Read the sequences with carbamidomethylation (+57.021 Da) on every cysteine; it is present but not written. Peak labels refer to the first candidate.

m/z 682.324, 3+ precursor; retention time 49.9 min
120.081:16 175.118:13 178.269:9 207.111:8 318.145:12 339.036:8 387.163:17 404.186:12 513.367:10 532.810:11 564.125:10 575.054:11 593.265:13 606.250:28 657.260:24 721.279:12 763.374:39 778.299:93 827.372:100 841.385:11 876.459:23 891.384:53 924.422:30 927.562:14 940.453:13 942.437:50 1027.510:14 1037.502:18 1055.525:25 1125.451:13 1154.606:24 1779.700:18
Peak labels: Imm-F 120.081, y1+ 175.118, y3-NH3+ 387.163, y3+ 404.186, y5+ 606.250, y6+ 721.279, y7+ 778.299, b7+ 841.385, y8+ 891.384, b8-H2O+ 924.422, y17-H2O++ 940.453, b8+ 942.437, b9-H2O+ 1037.502, b9+ 1055.525
Call: FGIHQEETLVIGDSDNDR (prob. 99%)
Calculated mass: 2043.9498 Da; Bonds covered: 9 of 17; Measured neutral mass: 2043.950 Da

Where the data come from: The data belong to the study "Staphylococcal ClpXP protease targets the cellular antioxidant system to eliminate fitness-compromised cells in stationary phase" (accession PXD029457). The sample derives from Staphylococcus aureus. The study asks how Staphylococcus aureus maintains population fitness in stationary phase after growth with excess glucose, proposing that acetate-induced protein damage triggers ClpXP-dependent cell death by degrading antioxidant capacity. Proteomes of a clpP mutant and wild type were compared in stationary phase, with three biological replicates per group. Digestion was done with trypsin. MS instrument: Orbitrap Fusion Lumos.